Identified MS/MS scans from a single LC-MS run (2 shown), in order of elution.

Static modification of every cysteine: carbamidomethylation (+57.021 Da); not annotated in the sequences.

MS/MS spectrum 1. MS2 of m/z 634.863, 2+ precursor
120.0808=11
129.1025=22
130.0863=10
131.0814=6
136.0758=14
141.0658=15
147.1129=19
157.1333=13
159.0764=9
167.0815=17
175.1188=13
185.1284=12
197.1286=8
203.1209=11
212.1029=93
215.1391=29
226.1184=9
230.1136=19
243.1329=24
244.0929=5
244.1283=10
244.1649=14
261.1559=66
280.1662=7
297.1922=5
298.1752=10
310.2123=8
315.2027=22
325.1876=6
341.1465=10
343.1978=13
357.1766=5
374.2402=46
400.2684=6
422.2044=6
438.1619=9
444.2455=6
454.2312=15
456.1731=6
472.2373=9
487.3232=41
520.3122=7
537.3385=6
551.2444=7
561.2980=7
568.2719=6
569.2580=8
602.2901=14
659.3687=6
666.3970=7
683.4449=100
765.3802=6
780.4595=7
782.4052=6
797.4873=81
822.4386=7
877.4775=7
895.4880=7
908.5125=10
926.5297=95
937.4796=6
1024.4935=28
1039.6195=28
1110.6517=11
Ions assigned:
147.1129 → y1 +K
261.1559 → y2 +N
374.2402 → y3 +L
487.3232 → y4 +L
683.4449 → y6 +PV
797.4873 → y7 +N
926.5297 → y8 +E
1039.6195 → y9 +L
520.3122 → y9^2+
1110.6517 → y10 +A
159.0764 → b2 +GT
230.1136 → b3 +A
343.1978 → b4 +L
472.2373 → b5 +E
782.4052 → b8 +NPV
895.4880 → b9 +L
129.1025 → y1-H2O
130.0863 → y1-NH3
244.1283 → y2-NH3
780.4595 → y7-NH3
908.5125 → y8-H2O
141.0658 → b2-H2O
212.1029 → b3-H2O
325.1876 → b4-H2O
454.2312 → b5-H2O
568.2719 → b6-H2O
569.2580 → b6-NH3
765.3802 → b8-NH3
877.4775 → b9-H2O
131.0814 → a2
315.2027 → a4
444.2455 → a5
157.1333 → int AL-CO
185.1284 → int AL
197.1286 → int PV
215.1391 → int LE-CO
243.1329 → int LE
244.0929 → int EN
310.2123 → int PVL
341.1465 → int ENP
357.1766 → int LEN
537.3385 → int PVLLN
Best hit: GTALENPVLLNK, probability 0.99
Mods: none
Chemical formula: C56H97N15O18
Stretches of unproven order: G1-T2, P7-V8

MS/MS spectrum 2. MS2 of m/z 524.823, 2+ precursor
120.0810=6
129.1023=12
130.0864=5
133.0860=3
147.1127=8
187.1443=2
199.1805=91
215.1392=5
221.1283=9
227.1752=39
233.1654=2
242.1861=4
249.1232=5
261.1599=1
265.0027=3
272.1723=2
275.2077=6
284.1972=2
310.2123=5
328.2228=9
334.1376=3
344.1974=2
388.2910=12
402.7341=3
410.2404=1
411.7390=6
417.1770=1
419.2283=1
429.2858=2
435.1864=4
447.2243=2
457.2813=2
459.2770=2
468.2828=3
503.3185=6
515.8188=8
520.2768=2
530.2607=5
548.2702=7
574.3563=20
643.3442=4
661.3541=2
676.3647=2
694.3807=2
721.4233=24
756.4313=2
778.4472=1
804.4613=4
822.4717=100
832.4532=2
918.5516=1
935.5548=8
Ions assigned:
147.1127 → y1 +K
275.2077 → y2 +K
388.2910 → y3 +L
503.3185 → y4 +D
574.3563 → y5 +A
721.4233 → y6 +F
822.4717 → y7 +T
411.7390 → y7^2+
935.5548 → y8 +L
468.2828 → y8^2+
227.1752 → b2 +LL
328.2228 → b3 +T
661.3541 → b6 +FAD
129.1023 → y1-H2O
130.0864 → y1-NH3
804.4613 → y7-H2O
402.7341 → y7-H2O^2+
459.2770 → y8-H2O^2+
310.2123 → b3-H2O
457.2813 → b4-H2O
643.3442 → b6-H2O
756.4313 → b7-H2O
199.1805 → a2
515.8188 → p-H2O^2+
187.1443 → int LT-CO
215.1392 → int LT
221.1283 → int TF-CO
242.1861 → int LK
249.1232 → int TF
334.1376 → int FAD
435.1864 → int TFAD
447.2243 → int FADL
120.0810 → imm F
Best hit: LLTFADLKK, probability 0.99
Mods: none
Chemical formula: C50H85N11O13
Stretches of unproven order: none

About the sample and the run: organism=Homo sapiens. Method used for fragmentation: HCD.